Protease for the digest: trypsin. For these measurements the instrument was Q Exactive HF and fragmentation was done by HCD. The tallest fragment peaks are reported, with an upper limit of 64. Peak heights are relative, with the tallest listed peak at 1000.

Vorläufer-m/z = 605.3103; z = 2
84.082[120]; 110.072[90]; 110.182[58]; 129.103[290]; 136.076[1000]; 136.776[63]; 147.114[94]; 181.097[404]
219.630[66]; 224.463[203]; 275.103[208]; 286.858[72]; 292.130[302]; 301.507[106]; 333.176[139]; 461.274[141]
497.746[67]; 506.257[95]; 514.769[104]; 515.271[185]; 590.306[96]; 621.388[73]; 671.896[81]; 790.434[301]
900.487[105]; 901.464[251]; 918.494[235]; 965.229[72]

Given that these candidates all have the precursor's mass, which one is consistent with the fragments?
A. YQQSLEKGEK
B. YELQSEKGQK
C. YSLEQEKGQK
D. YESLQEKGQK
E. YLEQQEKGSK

A fits best.

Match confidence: 0.99
Peak annotations: immonium K-NH3 at 84.082, y1-H2O at 129.103, immonium Y at 136.076, y1 at 147.114, b2-NH3 at 275.103, b2 at 292.130, y3 at 333.176, y4 at 461.274, y9-H2O++ at 514.769, y9-NH3++ at 515.271, y7 at 790.434, y8-H2O at 900.487, y8-NH3 at 901.464, y8 at 918.494